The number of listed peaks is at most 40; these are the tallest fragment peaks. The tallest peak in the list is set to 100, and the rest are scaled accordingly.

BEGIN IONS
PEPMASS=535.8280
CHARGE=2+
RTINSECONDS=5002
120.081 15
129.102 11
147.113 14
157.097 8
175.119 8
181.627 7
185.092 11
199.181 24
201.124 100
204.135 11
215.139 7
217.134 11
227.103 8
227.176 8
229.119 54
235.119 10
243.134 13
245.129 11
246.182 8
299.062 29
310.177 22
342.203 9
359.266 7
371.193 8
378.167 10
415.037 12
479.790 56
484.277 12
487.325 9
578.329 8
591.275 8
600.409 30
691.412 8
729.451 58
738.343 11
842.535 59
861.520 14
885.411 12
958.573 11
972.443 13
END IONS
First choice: DLLEIQIVK
How sure: 0.99
Runners-up: none
Elemental formula: C49H87N11O15
Calculated monoisotopic mass: 1069.6383 Da
Mass error: +2.9 ppm
Backbone bonds with an ion: 7 of 8
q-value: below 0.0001
Explained peaks: 129.102 is y1-H2O, 147.113 is y1, 199.181 is int LL-CO, 201.124 is a2, 215.139 is int LE-CO, 227.176 is int LL, 229.119 is b2, 243.134 is int LE, 246.182 is y2, 342.203 is b3, 359.266 is y3, 371.193 is int EIQ, 484.277 is int LEIQ, 487.325 is y4, 600.409 is y5, 729.451 is y6, 842.535 is y7

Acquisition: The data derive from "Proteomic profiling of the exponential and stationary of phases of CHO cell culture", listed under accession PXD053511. Sample source (organism): Cricetulus griseus. Sample conditions: strain: CHO-K1GS (non-antibody producing); material: cell pellet; medium: CD FortiCHO with 4 mM L-glutamine; treatment: cycloheximide before harvest; dose: 100 µg/ml for 5 min; time: 96 h (exponential phase). Digestion was done with trypsin. Mass spectrometer: Orbitrap Eclipse. Fragmentation method: HCD.